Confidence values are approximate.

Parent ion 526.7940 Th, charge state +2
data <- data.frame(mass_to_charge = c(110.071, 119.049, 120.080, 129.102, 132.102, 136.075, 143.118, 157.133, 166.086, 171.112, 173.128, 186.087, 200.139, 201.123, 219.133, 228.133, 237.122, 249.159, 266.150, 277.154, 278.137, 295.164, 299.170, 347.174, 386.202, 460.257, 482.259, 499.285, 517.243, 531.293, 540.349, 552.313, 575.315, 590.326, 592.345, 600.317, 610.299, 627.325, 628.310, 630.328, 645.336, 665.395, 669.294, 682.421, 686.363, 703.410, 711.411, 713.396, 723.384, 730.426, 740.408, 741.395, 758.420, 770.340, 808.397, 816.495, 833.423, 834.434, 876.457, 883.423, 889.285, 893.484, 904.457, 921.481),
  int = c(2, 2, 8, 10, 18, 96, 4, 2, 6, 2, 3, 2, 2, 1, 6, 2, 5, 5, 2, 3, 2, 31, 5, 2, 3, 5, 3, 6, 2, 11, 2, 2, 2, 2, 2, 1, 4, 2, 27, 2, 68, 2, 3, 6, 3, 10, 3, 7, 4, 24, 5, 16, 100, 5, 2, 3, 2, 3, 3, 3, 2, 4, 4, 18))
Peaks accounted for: y1+ (132.102) | y2+ (295.164) | b3+ (347.174) | b4+ (460.257) | b5+ (531.293) | b5++ (266.150) | b6+ (645.336) | b7+ (758.420) | b8+ (921.481) | y2-H2O+ (277.154) | b6-H2O+ (627.325) | b6-NH3+ (628.310) | b7-H2O+ (740.408) | b7-NH3+ (741.395) | b8-NH3+ (904.457) | a7+ (730.426) | a8+ (893.484) | SL-CO internal (173.128) | AN internal (186.087) | NI-CO internal (200.139) | SL internal (201.123) | NI internal (228.133) | LAN internal (299.170) | SLAN internal (386.202) | immonium Y (136.075)
ID: KMSLANIYL
Confidence in the match: 0.99
Alternative assignments: none in contention
Calculated mass: 1051.5736 Da; Explained intensity: 77%; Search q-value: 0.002; Protein: Integral membrane protein GPR137B (GPR137B, O60478); Location: 218-226

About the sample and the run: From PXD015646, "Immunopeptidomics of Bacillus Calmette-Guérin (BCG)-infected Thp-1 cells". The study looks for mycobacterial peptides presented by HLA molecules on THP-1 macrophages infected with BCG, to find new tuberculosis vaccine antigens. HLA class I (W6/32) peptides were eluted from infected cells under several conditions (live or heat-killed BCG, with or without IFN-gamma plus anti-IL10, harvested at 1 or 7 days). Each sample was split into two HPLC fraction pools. Sample conditions: organism: Homo sapiens infected with Mycobacterium bovis BCG; strain: THP-1; material: macrophage-like cells (PMA-differentiated); treatment: infection with BCG-GFP; extract: HLA class I-bound peptides (W6/32 immunoprecipitation); fraction: pooled odd HPLC fractions. Prep note: protease digestion skipped. Mass spectrometer: Orbitrap Fusion Lumos.